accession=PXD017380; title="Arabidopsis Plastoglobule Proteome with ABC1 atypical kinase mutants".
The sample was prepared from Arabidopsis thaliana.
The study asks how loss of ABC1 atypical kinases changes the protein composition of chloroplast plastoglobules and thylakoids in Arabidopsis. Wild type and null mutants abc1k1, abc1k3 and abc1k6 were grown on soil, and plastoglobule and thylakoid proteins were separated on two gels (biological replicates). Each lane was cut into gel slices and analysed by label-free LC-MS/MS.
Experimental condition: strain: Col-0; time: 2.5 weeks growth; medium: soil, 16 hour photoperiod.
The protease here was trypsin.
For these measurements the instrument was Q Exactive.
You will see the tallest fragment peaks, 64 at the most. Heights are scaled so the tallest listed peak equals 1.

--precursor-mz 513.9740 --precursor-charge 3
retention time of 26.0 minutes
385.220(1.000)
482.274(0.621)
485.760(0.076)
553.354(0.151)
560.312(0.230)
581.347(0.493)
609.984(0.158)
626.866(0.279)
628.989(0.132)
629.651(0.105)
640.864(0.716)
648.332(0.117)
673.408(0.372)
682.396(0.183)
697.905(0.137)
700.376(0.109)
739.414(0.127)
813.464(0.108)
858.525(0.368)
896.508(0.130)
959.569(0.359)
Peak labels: b3 (385.22), b11^2 (640.86), b4 (482.27), b5 (581.35), y5 (673.41), y7 (858.53), y8 (959.57), y11-18^2 (626.87), y4 (560.31), b6 (682.40), b7 (739.41)
Interpretation: RLDPVTGKIYHIK, probability 70%; else RLDPVTGKIYHLK, probability 25%
These differ only by I and L, which have the same mass.